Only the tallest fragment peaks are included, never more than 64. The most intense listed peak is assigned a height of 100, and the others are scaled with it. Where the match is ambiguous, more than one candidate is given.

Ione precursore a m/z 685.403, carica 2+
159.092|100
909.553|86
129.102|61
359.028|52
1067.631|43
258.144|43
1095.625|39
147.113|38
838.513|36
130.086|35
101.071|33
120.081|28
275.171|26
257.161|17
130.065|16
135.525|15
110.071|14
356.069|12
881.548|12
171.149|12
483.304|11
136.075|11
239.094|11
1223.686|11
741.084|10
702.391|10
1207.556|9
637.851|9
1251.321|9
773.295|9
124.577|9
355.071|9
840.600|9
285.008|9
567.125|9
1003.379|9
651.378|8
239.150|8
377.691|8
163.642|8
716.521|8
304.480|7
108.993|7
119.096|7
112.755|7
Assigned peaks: 101.071 is imm Q, 129.102 is y1-H2O, 130.086 is y1-NH3, 147.113 is y1, 159.092 is imm W, 171.149 is a2, 257.161 is y2-H2O, 258.144 is y2-NH3, 275.171 is y2, 483.304 is b4, 838.513 is b7, 909.553 is b8, 1067.631 is a9, 1095.625 is b9, 1223.686 is b10
Leading candidate: VVQRLLEAWQK
ID confidence: confident, 99%
Elemental formula: C63H104N18O16 | Calculated mass: 1368.7878 Da | Intensity explained: 63% | Protein's organism: Mus musculus | Observed mass: 1368.791 Da | Order not fixed by the main ion series: V1-R4, L5-E7

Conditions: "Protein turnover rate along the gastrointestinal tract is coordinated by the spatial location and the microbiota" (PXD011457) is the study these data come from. The specimen is from Mus musculus. Sample details: fraction: SAX fraction pH 3. Peptides were produced with trypsin as the protease. Acquired with HCD fragmentation.